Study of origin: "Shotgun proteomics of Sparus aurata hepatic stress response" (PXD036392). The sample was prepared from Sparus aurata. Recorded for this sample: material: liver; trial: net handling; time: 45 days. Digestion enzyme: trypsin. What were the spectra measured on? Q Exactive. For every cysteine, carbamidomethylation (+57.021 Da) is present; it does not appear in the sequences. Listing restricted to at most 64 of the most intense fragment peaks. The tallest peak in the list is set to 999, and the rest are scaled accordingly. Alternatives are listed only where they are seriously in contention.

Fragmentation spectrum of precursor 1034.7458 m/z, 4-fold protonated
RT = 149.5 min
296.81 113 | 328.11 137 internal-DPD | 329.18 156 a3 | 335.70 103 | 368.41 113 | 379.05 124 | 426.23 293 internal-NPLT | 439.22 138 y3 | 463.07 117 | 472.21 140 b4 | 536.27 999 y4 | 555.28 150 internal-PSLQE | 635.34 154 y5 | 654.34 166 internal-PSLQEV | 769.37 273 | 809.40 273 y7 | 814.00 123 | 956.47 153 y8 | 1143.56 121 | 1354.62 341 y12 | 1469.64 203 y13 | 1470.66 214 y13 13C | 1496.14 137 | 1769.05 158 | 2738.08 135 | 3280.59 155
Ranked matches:
  DLQDSVNTFGANNPLTNLVPSLQEVDPDDAFSSVPYEK 60%
  something unlisted 40%